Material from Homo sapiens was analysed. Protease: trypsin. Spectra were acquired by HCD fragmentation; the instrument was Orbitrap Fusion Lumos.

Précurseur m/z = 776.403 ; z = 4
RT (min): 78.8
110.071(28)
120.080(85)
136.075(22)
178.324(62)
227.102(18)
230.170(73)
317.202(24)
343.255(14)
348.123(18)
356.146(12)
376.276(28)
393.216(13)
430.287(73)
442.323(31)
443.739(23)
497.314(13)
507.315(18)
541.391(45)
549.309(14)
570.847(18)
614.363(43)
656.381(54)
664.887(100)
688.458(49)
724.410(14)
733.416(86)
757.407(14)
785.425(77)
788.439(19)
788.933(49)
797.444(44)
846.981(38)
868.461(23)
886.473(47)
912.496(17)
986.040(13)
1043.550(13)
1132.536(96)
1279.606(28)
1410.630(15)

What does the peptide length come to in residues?
It has 20 residues.

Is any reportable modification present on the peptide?
Yes. What should be reported: a TMT 6/10/11-plex tag on the N-terminus, a TMT 6/10/11-plex tag on K17 and a TMT 6/10/11-plex tag on K20.

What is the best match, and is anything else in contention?
[+229.1629]-SLPEETMDFMVQHTSFK[+229.1629]EMK[+229.1629] (near certain, 99%)

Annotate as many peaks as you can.
376.276 y1, 507.315 y2, 497.314 y4^2+, 570.847 y5^2+, 614.363 y6^2+, 664.887 y7^2+, 733.416 y8^2+, 797.444 y9^2+, 846.981 y10^2+, 912.496 y11^2+, 986.040 y12^2+, 1043.550 y13^2+, 317.202 b1, 430.287 b2, 656.381 b4, 785.425 b5, 886.473 b6, 1132.536 b8, 1279.606 b9, 724.410 y8-H2O^2+, 788.439 y9-H2O^2+, 788.933 y9-NH3^2+, 868.461 b6-H2O, 227.102 int. PE, 348.123 int. TMD, 356.146 int. PEE, 110.071 immonium H, 120.080 immonium F, 230.170 whole tag

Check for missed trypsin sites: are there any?
The sequence shows 1: after K17.

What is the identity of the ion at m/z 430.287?
At m/z 430.287 the ion is b2, which denotes the first 2 residues (SL), charge 1+.